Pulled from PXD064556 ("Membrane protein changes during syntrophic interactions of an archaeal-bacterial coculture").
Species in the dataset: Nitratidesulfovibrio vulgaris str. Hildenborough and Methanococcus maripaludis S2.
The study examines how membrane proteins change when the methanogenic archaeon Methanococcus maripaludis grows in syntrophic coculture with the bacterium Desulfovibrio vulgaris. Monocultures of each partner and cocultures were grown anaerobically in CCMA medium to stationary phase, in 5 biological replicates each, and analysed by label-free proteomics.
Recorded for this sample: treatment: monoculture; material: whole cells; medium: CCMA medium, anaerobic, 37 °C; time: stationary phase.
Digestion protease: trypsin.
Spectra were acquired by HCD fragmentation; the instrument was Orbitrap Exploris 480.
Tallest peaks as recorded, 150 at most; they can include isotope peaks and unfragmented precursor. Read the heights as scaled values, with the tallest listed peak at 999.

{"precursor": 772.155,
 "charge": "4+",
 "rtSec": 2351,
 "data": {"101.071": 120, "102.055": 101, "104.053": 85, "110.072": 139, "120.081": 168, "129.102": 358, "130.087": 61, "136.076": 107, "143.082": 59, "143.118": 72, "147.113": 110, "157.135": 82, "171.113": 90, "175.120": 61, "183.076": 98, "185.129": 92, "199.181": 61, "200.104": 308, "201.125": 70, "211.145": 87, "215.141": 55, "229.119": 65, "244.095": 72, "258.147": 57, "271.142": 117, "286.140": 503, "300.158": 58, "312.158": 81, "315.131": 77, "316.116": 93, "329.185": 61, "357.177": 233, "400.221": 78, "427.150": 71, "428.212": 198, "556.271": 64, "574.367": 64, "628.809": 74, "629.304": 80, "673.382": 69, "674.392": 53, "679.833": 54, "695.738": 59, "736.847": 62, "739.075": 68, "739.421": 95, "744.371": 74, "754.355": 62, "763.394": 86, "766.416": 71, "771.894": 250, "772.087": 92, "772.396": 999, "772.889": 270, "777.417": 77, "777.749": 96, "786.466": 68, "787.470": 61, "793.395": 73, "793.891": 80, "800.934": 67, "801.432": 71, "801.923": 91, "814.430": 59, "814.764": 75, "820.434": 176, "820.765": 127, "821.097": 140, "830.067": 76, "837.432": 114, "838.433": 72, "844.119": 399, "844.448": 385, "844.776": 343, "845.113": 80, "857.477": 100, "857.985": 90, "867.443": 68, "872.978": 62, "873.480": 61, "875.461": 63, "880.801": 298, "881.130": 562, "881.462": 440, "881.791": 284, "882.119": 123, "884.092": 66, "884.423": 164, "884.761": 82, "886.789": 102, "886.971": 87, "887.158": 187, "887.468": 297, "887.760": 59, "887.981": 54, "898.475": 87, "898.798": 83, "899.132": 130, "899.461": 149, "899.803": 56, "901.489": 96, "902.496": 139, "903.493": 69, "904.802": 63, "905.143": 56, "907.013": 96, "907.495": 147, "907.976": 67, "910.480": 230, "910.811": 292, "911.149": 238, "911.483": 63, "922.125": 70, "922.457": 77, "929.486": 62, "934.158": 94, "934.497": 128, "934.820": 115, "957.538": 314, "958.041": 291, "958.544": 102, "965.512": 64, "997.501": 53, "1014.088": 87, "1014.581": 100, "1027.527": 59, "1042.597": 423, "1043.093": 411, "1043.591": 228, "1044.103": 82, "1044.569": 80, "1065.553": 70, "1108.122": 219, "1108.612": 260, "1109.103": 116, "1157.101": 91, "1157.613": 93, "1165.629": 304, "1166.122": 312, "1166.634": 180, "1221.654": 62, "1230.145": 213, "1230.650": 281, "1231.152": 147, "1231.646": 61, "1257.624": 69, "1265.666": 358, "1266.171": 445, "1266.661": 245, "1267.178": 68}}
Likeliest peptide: GDLAAQAEDMGLTVIRQEELEELGKNKK (98%)
Mods: none
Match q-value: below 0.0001
Species: Methanococcus maripaludis
Neutral mass: 3084.591 Da
Identified fragments: y1 = 147.113, y5 = 574.367, y13 2+ = 800.934, y14 2+ = 857.477, y15 2+ = 907.013, y16 2+ = 957.538, y17 2+ = 1014.088, y18 2+ = 1042.597, y19 2+ = 1108.122, y19 3+ = 739.075, y20 2+ = 1165.629, y20 3+ = 777.417, y21 2+ = 1230.145, y21 3+ = 820.434, y22 2+ = 1265.666, y22 3+ = 844.119, y23 3+ = 886.789, y24 3+ = 910.480, y25 3+ = 934.158, b3 = 286.140, b4 = 357.177, b5 = 428.212, b6 = 556.271, y1-H2O = 129.102, y1-NH3 = 130.087, y20-NH3 2+ = 1157.101, y21-NH3 2+ = 1221.654, a3 = 258.147, a4 = 329.185, a5 = 400.221, int. AAQ = 271.142, int. DLA = 300.158, int. AED = 316.116, Imm-Q = 101.071, Imm-E = 102.055, Imm-M = 104.053, y20 3+ isotope = 777.749, y13 2+ isotope = 801.432, y21 3+ isotope = 820.765, y21 3+ 2nd isotope = 821.097, y22 3+ isotope = 844.448, y22 3+ 2nd isotope = 844.776, y22 3+ 3rd isotope = 845.113, y14 2+ isotope = 857.985, y24 3+ isotope = 910.811, y24 3+ 2nd isotope = 911.149, y24 3+ 3rd isotope = 911.483, y25 3+ isotope = 934.497, y16 2+ isotope = 958.041, y16 2+ 2nd isotope = 958.544, y17 2+ isotope = 1014.581, y18 2+ isotope = 1043.093, y18 2+ 2nd isotope = 1043.591, y20 2+ isotope = 1166.122, y20 2+ 2nd isotope = 1166.634, y21 2+ isotope = 1230.650, y21 2+ 2nd isotope = 1231.152, y21 2+ 3rd isotope = 1231.646, y22 2+ isotope = 1266.171